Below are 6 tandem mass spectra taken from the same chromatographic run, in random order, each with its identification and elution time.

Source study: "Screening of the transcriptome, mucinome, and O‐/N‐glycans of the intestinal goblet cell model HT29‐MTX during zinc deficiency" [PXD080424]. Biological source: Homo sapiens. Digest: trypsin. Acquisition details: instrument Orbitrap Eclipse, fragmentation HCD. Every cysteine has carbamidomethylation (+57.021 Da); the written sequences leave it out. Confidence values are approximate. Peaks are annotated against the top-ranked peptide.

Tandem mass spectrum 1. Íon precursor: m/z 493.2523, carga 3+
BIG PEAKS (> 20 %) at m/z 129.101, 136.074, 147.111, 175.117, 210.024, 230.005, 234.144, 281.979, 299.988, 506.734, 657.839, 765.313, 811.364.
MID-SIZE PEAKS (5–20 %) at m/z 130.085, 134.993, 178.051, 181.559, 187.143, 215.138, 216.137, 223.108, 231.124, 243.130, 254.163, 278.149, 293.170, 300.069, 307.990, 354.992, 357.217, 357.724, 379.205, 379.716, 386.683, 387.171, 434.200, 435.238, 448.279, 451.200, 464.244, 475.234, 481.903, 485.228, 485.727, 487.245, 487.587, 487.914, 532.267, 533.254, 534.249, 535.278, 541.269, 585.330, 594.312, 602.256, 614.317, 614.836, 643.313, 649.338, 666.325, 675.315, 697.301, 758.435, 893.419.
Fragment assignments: y1 (147.111), y2 (234.144), y4 (448.279), y5 (585.330), y5 2+ (293.170), y6 2+ (357.217), y11 2+ (614.317), y12 2+ (657.839), b7 (765.313), b8 (893.419), b12 2+ (666.325), y1-H2O (129.101), y1-NH3 (130.085), y2-H2O (216.137), y12-NH3 2+ (649.338), b9-H2O 2+ (506.734), a2 (223.108), precursor-H2O 3+ (487.245), internal TL-CO (187.143), internal TL (215.138), Imm-Y (136.074)
Top candidate: YSGREGDKHTLSK (99%)
Elution time: 18.4 minutes

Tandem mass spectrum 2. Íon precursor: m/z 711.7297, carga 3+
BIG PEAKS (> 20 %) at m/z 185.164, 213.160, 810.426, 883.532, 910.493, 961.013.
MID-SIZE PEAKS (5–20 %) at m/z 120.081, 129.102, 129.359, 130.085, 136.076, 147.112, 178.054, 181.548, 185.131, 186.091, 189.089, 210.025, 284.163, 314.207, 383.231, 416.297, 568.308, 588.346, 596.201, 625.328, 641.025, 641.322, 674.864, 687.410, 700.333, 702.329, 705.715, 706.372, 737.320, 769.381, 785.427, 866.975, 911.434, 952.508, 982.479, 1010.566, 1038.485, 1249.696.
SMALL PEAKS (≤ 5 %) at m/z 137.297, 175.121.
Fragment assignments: y1 (147.112), y3 (416.297), y5 (588.346), y6 (687.410), y8 (883.532), y11 2+ (625.328), y12 2+ (674.864), y15 2+ (810.426), y16 2+ (866.975), y17 2+ (910.493), y18 2+ (961.013), b2 (213.160), b3 (314.207), b8 (785.427), b11 2+ (568.308), y1-H2O (129.102), y1-NH3 (130.085), y18-NH3 2+ (952.508), b4-H2O (383.231), a2 (185.164), precursor-H2O 3+ (705.715)
Top candidate: LVTSIGDVVNHDPVVGDRLK (99%)
Elution time: 55.7 minutes

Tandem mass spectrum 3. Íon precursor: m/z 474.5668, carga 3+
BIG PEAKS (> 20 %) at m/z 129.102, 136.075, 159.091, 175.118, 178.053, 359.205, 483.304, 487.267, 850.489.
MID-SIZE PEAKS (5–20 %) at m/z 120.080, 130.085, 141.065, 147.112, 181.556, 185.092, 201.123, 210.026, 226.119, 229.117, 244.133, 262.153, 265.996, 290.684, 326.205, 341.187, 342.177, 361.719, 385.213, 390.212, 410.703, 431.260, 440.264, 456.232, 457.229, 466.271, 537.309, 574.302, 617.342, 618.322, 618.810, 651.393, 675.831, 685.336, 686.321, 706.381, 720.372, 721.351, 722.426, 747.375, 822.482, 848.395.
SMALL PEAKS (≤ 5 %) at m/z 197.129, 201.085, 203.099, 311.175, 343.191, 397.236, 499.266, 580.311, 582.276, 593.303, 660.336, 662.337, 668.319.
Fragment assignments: y1 (147.112), y3 (390.212), y4 (487.267), y4 2+ (244.133), y5 (574.302), y10 2+ (618.322), y11 2+ (675.831), b6 (685.336), b7 (848.395), y1-H2O (129.102), y1-NH3 (130.085), internal LRDN (499.266), Imm-Y (136.075), Imm-W (159.091)
Top candidate: ADLRDNYSPGWK (99%)
Elution time: 41.4 minutes

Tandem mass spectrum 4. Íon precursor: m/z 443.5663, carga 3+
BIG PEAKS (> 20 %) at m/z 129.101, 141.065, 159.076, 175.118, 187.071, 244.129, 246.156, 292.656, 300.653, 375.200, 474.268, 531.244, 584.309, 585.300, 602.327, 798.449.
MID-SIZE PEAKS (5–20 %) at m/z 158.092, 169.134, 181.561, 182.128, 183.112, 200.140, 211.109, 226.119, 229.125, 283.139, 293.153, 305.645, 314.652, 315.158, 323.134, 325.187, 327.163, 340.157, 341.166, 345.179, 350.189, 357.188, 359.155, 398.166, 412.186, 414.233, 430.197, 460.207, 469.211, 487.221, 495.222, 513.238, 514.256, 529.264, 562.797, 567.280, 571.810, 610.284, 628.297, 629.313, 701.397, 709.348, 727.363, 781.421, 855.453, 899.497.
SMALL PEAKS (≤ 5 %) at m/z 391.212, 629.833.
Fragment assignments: y1 (175.118), y2 (246.156), y8 (899.497), b2 (159.076), b4 (359.155), b5 (430.197), b6 (487.221), y1-NH3 (158.092), y2-NH3 (229.125), b2-H2O (141.065), b5-H2O (412.186), b6-H2O (469.211)
Top candidate: SAAEAGGVFHRAR (90%)
Elution time: 28.0 minutes

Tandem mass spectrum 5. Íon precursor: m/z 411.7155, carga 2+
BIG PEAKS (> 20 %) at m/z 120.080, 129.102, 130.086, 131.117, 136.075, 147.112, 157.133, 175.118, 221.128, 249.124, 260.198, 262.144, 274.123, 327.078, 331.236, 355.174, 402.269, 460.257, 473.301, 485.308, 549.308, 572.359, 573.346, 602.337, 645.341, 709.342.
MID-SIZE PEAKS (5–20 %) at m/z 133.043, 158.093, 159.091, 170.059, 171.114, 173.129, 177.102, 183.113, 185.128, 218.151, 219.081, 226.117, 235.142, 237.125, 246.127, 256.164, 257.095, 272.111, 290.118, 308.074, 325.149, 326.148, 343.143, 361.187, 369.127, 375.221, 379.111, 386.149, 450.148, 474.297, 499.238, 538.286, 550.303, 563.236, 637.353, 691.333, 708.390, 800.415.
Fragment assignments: y1 (147.112), y2 (260.198), y3 (331.236), y4 (402.269), y5 (549.308), y6 (709.342), y6 2+ (355.174), b2 (274.123), b5 (563.236), y1-H2O (129.102), y1-NH3 (130.086), y5-CH4SO (485.308), y6-CH4SO (645.341), b5-CH4SO (499.238), a2 (246.127), internal M(ox)AA (290.118), internal CM(ox)A (379.111), internal CM(ox)AA (450.148), Imm-C(cam) (133.043)
Top candidate: LCM(ox)AALK (99%)
Elution time: 40.3 minutes

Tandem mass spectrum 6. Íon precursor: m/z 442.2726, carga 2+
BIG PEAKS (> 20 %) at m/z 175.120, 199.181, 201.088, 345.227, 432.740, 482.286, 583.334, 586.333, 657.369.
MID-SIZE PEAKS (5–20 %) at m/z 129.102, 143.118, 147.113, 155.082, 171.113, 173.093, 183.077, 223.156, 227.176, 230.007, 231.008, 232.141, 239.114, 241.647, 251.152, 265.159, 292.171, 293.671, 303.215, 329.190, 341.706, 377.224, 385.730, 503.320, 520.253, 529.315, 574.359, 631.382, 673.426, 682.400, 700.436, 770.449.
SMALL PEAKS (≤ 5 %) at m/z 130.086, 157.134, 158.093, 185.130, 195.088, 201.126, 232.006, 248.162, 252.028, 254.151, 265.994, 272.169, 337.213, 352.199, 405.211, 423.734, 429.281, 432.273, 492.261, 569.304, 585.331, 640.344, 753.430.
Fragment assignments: y1 (175.120), y2 (303.215), y4 (529.315), y4 2+ (265.159), y5 (586.333), y5 2+ (293.671), y6 (657.369), y6 2+ (329.190), y7 (770.449), y7 2+ (385.730), b2 (227.176), y1-NH3 (158.093), y5-NH3 (569.304), y6-NH3 (640.344), y7-NH3 (753.430), a2 (199.181)
Top candidate: LIAGPEKR (99%)
Likely interfering peptide: EAVTHIGR, 2+, precursor 441.74. Ions: b2 (201.088), y2 (232.141), y3 (345.227), y4 (482.286), y5 (583.334), y6 (682.400)
Elution time: 22.4 minutes